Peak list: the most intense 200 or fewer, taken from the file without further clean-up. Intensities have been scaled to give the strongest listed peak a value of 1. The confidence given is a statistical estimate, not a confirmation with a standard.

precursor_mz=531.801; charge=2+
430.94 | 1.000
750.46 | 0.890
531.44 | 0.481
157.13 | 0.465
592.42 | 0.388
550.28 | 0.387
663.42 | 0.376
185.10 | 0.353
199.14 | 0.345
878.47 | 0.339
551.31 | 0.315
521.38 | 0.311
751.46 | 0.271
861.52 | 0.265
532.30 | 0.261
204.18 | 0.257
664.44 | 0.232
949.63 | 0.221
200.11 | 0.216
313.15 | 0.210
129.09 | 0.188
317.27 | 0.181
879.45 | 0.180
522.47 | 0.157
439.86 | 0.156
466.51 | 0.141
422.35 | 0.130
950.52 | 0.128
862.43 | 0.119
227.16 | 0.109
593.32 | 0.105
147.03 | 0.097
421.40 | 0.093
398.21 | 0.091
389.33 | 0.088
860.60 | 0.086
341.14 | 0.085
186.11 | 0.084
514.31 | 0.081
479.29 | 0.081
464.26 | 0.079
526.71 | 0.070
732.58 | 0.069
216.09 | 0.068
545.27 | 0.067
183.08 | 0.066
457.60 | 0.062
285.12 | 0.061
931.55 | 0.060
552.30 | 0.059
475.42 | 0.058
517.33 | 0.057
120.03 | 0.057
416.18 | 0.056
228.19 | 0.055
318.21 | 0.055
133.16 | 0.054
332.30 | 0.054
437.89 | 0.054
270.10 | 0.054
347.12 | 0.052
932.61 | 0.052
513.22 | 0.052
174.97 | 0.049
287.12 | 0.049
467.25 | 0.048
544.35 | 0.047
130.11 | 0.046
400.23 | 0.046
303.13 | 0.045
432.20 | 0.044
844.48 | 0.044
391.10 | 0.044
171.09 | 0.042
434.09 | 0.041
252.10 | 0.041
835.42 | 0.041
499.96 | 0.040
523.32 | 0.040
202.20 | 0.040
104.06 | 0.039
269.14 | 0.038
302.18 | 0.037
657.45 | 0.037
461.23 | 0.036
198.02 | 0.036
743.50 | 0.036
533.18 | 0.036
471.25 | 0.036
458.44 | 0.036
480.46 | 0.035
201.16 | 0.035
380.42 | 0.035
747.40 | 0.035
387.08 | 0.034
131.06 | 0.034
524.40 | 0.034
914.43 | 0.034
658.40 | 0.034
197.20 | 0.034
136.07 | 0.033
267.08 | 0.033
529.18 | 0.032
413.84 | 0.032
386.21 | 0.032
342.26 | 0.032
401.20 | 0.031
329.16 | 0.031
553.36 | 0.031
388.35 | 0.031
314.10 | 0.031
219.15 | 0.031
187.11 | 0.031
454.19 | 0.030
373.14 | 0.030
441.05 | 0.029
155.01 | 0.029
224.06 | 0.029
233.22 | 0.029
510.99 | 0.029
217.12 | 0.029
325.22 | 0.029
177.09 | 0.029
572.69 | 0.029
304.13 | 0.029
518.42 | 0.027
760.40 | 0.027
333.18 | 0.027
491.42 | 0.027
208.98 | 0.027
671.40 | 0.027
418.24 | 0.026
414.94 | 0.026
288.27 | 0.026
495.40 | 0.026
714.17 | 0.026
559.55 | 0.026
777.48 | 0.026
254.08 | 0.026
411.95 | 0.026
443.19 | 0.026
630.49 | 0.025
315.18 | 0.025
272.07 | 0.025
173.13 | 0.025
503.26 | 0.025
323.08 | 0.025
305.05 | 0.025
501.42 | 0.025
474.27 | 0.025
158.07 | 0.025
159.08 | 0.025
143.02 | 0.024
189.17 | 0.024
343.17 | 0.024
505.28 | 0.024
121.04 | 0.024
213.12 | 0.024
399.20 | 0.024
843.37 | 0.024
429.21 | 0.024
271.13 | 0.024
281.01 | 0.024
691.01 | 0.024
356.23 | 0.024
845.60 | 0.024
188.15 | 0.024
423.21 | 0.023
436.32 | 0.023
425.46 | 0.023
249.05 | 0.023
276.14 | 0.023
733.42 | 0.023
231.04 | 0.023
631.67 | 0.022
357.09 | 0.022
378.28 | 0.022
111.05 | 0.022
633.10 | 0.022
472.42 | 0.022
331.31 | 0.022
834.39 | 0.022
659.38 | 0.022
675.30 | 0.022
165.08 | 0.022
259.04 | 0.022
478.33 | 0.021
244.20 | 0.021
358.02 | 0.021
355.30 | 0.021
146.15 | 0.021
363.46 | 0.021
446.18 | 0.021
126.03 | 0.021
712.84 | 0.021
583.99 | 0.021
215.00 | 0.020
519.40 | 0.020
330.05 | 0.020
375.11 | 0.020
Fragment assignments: 129.09: y1-H2O+, 147.03: y1+, 157.13: a2+, 185.10: b2+, 204.18: y2+, 313.15: b3+, 317.27: y3+, 400.23: b4+, 439.86: y9++, 471.25: b5+, 514.31: a6+, 521.38: y5+, 592.42: y6+, 593.32: y6+ isotope, 663.42: y7+, 750.46: y8+, 751.46: y8+ isotope, 860.60: y9-H2O+, 861.52: y9-NH3+, 862.43: y9-NH3+ isotope, 878.47: y9+, 879.45: y9+ isotope, 949.63: y10+, 950.52: y10+ isotope
Best match: LAQSAAGFLGK (near certain)
Monoisotopic mass: 1061.5869 Da
Intensity explained: 37%
Cleavages seen: 9 of 10
Source protein: Transcriptional regulator, AbrB family (Ccel_3088, B8I054)
Location: 170-180
Organism: Ruminiclostridium cellulolyticum
Neutral mass: 1061.587 Da

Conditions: Experimental condition: organism: Ruminiclostridium cellulolyticum + Desulfovibrio vulgaris + Methanospirillum hungatei + Methanosaeta concilii; strain: H10 + Hildenborough + JF-1 + GP6; material: cells (quad-culture cell pellet); medium: modified VM medium with 10 g/L cellulose. Digestion was done with trypsin. The peptide ions were fragmented by HCD; the mass spectrometer was LTQ Orbitrap Elite. Low-resolution MS/MS; allow 0.5 m/z on fragment masses.